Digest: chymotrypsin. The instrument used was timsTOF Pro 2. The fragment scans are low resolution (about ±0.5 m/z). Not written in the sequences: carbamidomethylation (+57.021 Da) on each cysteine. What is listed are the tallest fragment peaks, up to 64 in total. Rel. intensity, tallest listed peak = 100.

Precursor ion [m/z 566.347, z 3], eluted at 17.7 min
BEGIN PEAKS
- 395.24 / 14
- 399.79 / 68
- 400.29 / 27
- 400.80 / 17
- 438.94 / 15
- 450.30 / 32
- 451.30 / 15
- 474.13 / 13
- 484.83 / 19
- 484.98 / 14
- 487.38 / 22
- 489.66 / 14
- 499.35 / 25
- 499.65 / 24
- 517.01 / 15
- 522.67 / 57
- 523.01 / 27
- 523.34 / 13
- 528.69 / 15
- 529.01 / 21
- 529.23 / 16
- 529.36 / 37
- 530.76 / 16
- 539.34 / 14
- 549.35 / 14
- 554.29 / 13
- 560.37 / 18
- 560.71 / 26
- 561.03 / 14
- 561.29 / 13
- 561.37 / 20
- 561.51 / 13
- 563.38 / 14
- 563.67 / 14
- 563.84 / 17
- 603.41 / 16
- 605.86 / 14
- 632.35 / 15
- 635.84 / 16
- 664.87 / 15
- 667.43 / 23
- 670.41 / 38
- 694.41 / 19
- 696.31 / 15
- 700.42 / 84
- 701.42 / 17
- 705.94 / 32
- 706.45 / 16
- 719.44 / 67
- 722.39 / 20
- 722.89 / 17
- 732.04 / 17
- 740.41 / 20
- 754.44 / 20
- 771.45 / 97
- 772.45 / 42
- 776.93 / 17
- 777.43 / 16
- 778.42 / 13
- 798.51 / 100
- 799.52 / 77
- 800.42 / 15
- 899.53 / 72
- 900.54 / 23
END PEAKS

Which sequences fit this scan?
TVRLTEAKPVDKVKL
Estimated confidence: 0.99

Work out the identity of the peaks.
798.51 [y(7) or y(14) 2+], 771.45 [b(7)], 700.42 [b(6)], 899.53 [b(8)], 399.79 [y(7) 2+], 719.44 [b(13) 2+], 522.67 [b(14) 3+], 772.45 [b(7) M+1], 450.30 [b(8) 2+], 900.54 [b(8) M+1], 487.38 [y(4)], 701.42 [y(6)], 563.84 [y(10) 2+]

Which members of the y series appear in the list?
y4, y6, y7 and y10.

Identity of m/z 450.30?
m/z 450.30 is b(8) 2+: the first 8 residues (TVRLTEAK), charge 2+.